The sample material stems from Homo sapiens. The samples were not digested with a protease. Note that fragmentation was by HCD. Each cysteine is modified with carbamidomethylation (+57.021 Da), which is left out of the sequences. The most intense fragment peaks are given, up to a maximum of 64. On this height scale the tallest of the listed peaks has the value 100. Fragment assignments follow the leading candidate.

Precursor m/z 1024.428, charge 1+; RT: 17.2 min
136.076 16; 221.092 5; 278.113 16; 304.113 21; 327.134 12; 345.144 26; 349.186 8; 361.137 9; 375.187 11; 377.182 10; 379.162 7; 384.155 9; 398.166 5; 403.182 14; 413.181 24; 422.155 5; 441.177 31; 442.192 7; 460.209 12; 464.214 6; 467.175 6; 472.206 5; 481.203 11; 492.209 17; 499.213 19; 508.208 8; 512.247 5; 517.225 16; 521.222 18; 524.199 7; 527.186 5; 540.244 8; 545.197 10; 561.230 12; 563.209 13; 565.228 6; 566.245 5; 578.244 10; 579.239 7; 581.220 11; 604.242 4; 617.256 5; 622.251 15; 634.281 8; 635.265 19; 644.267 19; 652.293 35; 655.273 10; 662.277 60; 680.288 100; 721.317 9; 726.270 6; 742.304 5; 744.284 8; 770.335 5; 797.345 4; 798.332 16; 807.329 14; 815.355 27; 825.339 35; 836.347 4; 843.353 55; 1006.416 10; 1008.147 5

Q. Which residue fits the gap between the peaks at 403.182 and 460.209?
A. The gap is 57.027, which matches glycine (G), residue mass 57.021.

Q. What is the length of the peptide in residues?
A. Number of residues: 9.

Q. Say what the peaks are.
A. 680.288 = b7; 662.277 = b7-H2O; 843.353 = b8; 825.339 = b8-H2O; 652.293 = a7; 441.177 = internal-GGYY; 815.355 = a8; 345.144 = y2; 304.113 = b3; 499.213 = b6-H2O; 278.113 = internal-GGY; 136.076 = Imm-Y; 517.225 = b6; 622.251 = y5; 403.182 = b4; 460.209 = b5; 327.134 = y2-H2O; 375.187 = a4; 377.182 = internal-VGGY; 1006.416 = parent-H2O; 721.317 = y6; 384.155 = internal-GYY; 508.208 = y3; 442.192 = b5-H2O; 565.228 = y4; 221.092 = internal-GY; 836.347 = y7

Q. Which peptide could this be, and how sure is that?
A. TSDVGGYYY
P(correct): 0.99

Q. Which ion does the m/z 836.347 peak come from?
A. m/z 836.347 is identified as y7, representing the last 7 residues (DVGGYYY), charge 1+.